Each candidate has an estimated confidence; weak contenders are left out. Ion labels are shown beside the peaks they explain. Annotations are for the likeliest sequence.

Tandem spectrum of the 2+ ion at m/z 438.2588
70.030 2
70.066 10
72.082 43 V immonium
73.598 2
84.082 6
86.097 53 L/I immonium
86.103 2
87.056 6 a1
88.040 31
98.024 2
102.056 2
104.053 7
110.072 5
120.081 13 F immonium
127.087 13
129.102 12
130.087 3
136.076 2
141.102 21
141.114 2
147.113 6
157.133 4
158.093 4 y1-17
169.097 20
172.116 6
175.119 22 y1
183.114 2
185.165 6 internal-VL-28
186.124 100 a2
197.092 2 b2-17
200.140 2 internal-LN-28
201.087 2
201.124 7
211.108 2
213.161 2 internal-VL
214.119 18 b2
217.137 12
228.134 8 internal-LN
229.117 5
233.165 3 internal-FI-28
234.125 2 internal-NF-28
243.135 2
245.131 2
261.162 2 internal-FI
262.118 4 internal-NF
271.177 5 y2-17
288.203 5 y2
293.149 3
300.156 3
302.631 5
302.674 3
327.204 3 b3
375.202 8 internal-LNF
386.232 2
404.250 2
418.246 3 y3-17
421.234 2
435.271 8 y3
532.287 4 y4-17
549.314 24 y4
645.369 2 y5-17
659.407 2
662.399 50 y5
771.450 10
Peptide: NVLNFIR (0.95)
Elemental formula: C40H66N12O10; Intensity explained: 64%; Bonds covered: 5 of 6; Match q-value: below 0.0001

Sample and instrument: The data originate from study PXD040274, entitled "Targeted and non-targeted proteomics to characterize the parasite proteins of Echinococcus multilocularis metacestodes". Material from Echinococcus multilocularis was analysed. Experimental condition: material: metacestode vesicle tissue; method: nanoLC C18, Q Exactive, data-dependent label-free. The proteins had been digested by trypsin. MS/MS fragmentation: HCD.